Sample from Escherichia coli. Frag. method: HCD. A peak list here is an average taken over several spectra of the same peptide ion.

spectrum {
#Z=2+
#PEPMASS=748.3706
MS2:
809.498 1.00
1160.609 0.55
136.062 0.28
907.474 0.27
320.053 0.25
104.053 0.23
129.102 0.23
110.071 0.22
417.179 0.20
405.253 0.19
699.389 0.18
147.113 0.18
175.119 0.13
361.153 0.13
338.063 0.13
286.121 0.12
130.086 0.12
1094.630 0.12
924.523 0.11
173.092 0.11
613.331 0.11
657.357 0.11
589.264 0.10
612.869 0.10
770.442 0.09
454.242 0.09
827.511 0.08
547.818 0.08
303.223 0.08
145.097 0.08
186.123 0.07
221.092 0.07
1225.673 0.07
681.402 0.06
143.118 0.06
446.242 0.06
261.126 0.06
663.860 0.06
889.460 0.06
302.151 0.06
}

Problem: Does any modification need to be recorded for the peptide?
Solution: Yes, specifically phosphorylation on T11.

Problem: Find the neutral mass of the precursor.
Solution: (m/z − 1.00728) × 2 = 1494.727 Da.

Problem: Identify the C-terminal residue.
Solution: Lysine [K].

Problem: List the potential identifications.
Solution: ATMGLDPGLRT[Phospho]GVK (99%)

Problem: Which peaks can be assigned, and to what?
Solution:
104.053 → Imm-M
129.102 → y1-H2O
130.086 → y1-NH3
145.097 → a2
147.113 → y1
173.092 → b2
286.121 → b3-H2O
302.151 → internal MGL
361.153 → b4
405.253 → y8-H3PO4++
417.179 → internal MGLD
454.242 → y8++
547.818 → y11-H3PO4++
589.264 → b6
663.860 → y13-H3PO4++
809.498 → y8-H3PO4
889.460 → y8-H2O
907.474 → y8
924.523 → y9-H3PO4
1094.630 → y11-H3PO4
1225.673 → y12-H3PO4

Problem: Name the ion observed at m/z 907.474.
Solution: Assignment for m/z 907.474: y8, i.e. the last 8 residues (PGLRTGVK), charge 1+.